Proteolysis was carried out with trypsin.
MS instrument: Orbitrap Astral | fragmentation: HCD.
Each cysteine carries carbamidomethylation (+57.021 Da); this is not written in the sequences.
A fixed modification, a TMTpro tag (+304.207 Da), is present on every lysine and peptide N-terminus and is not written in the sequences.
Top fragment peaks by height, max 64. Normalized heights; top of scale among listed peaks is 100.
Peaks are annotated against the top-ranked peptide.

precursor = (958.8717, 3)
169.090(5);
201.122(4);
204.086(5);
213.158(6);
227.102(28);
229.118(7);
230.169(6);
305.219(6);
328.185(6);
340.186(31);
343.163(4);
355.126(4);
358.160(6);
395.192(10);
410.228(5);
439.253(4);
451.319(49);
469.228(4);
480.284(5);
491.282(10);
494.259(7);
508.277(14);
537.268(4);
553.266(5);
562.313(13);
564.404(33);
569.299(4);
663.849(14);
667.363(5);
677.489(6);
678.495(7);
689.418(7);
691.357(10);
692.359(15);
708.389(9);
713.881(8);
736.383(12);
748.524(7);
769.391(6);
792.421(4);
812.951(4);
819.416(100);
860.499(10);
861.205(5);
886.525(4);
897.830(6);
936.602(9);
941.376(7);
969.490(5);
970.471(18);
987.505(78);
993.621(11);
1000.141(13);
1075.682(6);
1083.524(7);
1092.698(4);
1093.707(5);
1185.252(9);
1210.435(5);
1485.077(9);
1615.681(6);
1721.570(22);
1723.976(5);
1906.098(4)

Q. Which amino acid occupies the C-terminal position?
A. Lysine, symbol K.

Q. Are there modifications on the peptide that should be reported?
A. No, nothing to report.

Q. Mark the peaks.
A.
- y1+ +K, 451.319
- y2+ +L, 564.404
- y3+ +L, 677.489
- y4+ +A, 748.524
- y6+ +ST, 936.602
- y7+ +G, 993.621
- y8+ +V, 1092.698
- b2+ +GE, 491.282
- b3+ +A, 562.313
- b4+ +E, 691.357
- b5+ +Q, 819.416
- b7+ +PA, 987.505
- b7-H2O+, 969.490
- b7-NH3+, 970.471
- int VE-CO, 201.122
- int LV, 213.158
- int PE, 227.102
- int VE, 229.118
- int VEV, 328.185
- int PEL, 340.186
- int EVE, 358.160
- int PAPE, 395.192
- int PELV, 439.253
- int PAPEL, 508.277
- int PELVEV, 667.363
- y8+ M+1, 1093.707

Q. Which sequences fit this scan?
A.
- GEAEQPAPELVEVEVGSTALLK (0.99)

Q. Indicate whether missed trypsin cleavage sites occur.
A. None present.

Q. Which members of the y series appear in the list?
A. y1, y2, y3, y4, y6, y7 and y8.